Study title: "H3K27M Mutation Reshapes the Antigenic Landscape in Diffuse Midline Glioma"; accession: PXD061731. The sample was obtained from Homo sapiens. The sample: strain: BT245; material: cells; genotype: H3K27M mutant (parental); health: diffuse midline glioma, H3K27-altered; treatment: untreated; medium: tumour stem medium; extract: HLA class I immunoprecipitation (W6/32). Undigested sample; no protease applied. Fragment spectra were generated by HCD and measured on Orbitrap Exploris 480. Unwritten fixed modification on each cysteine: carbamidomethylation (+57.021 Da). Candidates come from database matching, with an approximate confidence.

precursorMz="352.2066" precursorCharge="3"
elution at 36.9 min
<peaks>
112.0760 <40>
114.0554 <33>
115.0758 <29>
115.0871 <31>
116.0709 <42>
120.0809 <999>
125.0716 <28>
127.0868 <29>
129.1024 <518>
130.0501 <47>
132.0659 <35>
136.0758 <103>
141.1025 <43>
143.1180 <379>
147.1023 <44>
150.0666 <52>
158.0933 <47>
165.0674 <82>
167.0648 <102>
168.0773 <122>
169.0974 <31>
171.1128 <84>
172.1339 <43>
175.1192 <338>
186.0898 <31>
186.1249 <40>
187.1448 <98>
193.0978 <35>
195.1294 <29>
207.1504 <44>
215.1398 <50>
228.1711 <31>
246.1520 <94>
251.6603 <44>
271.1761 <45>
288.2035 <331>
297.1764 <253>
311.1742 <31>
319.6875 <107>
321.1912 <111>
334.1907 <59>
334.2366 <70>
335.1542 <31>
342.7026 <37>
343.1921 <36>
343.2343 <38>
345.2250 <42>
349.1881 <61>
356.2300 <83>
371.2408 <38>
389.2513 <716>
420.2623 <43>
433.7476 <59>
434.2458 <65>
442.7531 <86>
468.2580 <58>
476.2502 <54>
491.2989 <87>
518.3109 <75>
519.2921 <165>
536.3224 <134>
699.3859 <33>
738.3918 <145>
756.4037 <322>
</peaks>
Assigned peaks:
175.1192: y1
288.2035: y2
389.2513: y3
195.1294: y3++
536.3224: y4
699.3859: y5
756.4037: y6
442.7531: y7++
171.1128: b2
356.2300: b4
519.2921: b5
158.0933: y1-NH3
271.1761: y2-NH3
371.2408: y3-H2O
186.1249: y3-H2O++
518.3109: y4-H2O
738.3918: y6-H2O
433.7476: y7-H2O++
141.1025: b3-H2O++
143.1180: a2
491.2989: a5
187.1448: int. TL-CO
215.1398: int. TL
228.1711: int. VK
349.1881: int. KGY
120.0809: immonium F
136.0758: immonium Y
434.2458: y7-H2O++ iso1
Top candidate: AVKGYFTLR, 0.99
Calculated monoisotopic mass: 1053.5971 Da
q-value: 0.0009
Order not shown by the fragments: A1-V2